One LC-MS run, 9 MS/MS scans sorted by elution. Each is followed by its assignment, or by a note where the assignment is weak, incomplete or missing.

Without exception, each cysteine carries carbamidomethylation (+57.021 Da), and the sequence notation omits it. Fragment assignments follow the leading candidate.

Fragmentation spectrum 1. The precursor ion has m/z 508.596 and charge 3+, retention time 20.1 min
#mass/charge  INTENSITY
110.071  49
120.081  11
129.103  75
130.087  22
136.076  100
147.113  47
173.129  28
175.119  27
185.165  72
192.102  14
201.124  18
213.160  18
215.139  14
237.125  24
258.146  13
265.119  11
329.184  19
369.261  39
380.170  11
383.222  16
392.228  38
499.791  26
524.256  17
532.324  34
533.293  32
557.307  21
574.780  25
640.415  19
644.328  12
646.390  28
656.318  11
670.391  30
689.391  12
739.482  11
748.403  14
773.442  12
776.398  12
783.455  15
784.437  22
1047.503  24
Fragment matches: 147.113: y(1), 533.293: y(5), 369.261: b(3), 532.324: b(4), 748.403: b(6), 129.103: y(1)-H2O, 130.087: y(1)-NH3, 258.146: y(5)-H2O^2+, 644.328: y(6)-NH3, 136.076: Y immonium
Leading candidate: RLVYTN[Deamidated]DQGETVK
Est. probability: 0.85
Mods: deamidation on N6; Residues whose order the peaks leave open: R1-V3, T5-N6, D7-Q8, G9-V12

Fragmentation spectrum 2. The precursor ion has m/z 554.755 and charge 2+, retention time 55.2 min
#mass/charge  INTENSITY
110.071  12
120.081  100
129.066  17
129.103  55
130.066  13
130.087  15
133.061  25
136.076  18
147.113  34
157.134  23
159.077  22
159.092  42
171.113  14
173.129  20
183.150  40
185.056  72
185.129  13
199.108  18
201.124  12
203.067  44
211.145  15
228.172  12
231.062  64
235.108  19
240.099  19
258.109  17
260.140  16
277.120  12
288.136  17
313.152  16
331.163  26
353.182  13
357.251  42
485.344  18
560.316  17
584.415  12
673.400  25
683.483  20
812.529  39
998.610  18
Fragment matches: 133.061: y(2), 331.163: y(4), 258.109: b(2), 313.152: y(4)-H2O, 240.099: b(2)-H2O, 353.182: b(3)-H2O, 120.081: F immonium
Leading candidate: EQIFEMPTGG
Est. probability: 0.70

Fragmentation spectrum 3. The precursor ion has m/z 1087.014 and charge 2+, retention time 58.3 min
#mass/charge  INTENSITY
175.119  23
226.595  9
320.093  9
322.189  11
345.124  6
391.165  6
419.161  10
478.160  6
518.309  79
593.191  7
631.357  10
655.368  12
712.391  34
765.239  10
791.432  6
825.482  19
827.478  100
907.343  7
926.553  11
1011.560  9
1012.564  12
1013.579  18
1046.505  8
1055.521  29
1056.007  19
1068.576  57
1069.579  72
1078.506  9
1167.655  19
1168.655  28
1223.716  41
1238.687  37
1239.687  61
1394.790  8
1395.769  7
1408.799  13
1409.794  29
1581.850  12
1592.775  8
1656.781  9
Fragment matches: 175.119: y(1), 322.189: y(2), 518.309: y(4), 655.368: y(5), 712.391: y(6), 825.482: y(7), 1011.560: y(8), 1068.576: y(9), 1167.655: y(10), 1238.687: y(11), 1408.799: y(13), 478.160: b(5), 593.191: b(6), 765.239: b(8), 345.124: b(4)-H2O, 1078.506: parent-NH3^2+, 1069.579: y(9) iso1
Leading candidate: AGSM[Oxidation]DN[Deamidated]GDGIAVGWLGHPVFR
Est. probability: 0.98
Mods: oxidation on M4 and deamidation on N6; Residues whose order the peaks leave open: A1-D5, G7-D8, G9-I10, P18-V19

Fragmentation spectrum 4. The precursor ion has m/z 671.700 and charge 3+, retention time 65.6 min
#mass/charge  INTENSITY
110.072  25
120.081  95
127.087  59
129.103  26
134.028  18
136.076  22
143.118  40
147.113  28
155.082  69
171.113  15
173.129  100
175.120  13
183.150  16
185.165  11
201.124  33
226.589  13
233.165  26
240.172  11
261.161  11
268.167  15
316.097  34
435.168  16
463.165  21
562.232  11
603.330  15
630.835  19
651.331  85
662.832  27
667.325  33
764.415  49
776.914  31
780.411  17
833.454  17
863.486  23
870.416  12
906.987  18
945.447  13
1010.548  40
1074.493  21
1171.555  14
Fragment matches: 147.113: y(1), 776.914: y(13)^2+, 833.454: y(14)^2+, 906.987: y(15)^2+, 201.124: b(2), 129.103: y(1)-H2O, 173.129: a(2), 120.081: F immonium, 136.076: Y immonium
Leading candidate: SLFISEEVDKVELLYTK
Est. probability: 0.80

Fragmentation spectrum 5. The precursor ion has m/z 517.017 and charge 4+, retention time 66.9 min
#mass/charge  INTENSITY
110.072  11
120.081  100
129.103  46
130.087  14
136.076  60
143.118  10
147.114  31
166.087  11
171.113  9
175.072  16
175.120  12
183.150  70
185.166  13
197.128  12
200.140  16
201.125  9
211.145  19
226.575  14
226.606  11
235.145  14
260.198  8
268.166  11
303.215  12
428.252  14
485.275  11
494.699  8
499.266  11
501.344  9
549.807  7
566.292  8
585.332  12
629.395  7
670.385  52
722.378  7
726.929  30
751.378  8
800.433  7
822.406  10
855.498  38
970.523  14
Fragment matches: 175.120: y(1), 303.215: y(2), 751.378: y(6), 822.406: y(7), 800.433: y(14)^2+, 175.072: a(2), 110.072: H immonium, 120.081: F immonium, 136.076: Y immonium
Leading candidate: DSYVSVEHLVLAFADDKR picked at isotope +1
Est. probability: 0.75

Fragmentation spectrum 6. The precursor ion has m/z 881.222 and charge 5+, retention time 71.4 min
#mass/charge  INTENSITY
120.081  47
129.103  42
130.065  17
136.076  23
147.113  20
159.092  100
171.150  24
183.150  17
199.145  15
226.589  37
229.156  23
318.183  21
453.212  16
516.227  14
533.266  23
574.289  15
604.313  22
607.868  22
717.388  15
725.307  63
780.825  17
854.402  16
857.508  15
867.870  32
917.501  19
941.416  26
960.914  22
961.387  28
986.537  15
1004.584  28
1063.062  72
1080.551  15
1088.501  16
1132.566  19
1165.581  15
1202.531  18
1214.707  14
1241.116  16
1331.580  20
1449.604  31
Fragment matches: 147.113: y(1), 961.387: y(8), 1449.604: y(12), 725.307: y(12)^2+, 867.870: y(15)^2+, 960.914: y(16)^2+, 1165.581: b(11), 1241.116: b(23)^2+, 129.103: y(1)-H2O, 780.825: y(13)-H2O^2+, 574.289: b(11)-H2O^2+, 1132.566: b(21)-NH3^2+, 136.076: Y immonium, 159.092: W immonium
Leading candidate: VLHVGPDTCSVVSSLLKEEETEAWGVEPYDIEDADSHCK picked at isotope +1
Est. probability: 0.60

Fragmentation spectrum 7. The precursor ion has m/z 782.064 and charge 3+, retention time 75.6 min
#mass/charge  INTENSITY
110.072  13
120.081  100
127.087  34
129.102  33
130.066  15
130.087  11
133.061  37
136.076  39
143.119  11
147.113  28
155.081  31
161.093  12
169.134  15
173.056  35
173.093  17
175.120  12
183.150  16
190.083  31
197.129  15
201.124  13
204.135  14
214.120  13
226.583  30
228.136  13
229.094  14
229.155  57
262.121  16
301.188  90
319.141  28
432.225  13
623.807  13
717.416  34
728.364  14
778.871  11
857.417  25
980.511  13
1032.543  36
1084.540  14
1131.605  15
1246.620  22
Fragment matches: 133.061: y(1), 190.083: y(2), 728.364: b(7), 857.417: b(8), 1084.540: b(10), 173.056: y(2)-NH3
Leading candidate: GRDTLGQEINVTCEVQQLLGN
Est. probability: 0.90
Mods: only the fixed ones; Residues whose order the peaks leave open: G1-Q7, I9-N10, V11-L19

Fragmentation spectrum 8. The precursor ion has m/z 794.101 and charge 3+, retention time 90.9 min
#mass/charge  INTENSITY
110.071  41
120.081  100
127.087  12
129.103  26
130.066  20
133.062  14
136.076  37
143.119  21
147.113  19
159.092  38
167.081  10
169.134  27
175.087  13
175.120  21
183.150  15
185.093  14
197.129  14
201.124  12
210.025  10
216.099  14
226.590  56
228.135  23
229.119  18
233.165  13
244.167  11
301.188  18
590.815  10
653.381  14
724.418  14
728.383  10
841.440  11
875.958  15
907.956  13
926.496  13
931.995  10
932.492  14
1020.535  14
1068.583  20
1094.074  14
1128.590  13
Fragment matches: 175.120: y(1), 653.381: y(5), 724.418: y(6), 926.496: y(7), 1128.590: y(9), 228.135: b(3), 728.383: b(7), 1068.583: b(11), 143.119: a(2), 201.124: int(VT), 110.071: H immonium, 120.081: F immonium, 136.076: Y immonium, 159.092: W immonium
Leading candidate: AVGVTHYLLGGIATTW[Oxidation]AFFLAR
Est. probability: 0.40

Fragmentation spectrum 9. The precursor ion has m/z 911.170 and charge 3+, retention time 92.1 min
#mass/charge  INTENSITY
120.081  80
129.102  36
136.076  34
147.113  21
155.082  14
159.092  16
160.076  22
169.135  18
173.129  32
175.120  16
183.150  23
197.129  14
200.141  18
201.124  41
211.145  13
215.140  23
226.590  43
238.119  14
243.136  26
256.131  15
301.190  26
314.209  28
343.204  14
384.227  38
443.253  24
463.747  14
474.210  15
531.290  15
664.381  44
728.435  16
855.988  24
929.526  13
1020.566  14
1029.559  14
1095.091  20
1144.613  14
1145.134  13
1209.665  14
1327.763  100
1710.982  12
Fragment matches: 175.120: y(1), 343.204: y(3), 1020.566: y(10), 1327.763: y(13), 664.381: y(13)^2+, 728.435: y(14)^2+, 1710.982: y(17), 855.988: y(17)^2+, 929.526: y(18)^2+, 1029.559: y(20)^2+, 1095.091: y(21)^2+, 1144.613: y(22)^2+, 201.124: b(2), 314.209: b(3), 443.253: b(4), 173.129: a(2), 183.150: int(PL-CO), 200.141: int(AK), 211.145: int(PL), 215.140: int(LE-CO), 238.119: int(PSA-H2O), 243.136: int(LE), 256.131: int(PSA), 384.227: int(PSAK), 120.081: F immonium
Leading candidate: SLLEVMAEFPSAKPPLGVFFAGVAPR picked at isotope +1
Est. probability: 0.90
Mods: none; Residues whose order the peaks leave open: S1-L2, A7-E8, P10-A12, P14-L16, G17-V23, A24-P25

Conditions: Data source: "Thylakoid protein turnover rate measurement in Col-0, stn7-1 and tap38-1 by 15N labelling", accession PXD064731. Sample origin: Arabidopsis thaliana. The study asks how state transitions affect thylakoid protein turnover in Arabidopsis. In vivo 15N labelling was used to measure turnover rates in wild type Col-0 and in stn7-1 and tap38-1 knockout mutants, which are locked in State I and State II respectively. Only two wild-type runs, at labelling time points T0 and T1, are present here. The sample: strain: Col-0; genotype: wild type; treatment: 15N metabolic labelling. Peptides were produced with trypsin as the protease. The instrument in this experiment was Orbitrap Exploris 240; ions were fragmented by HCD.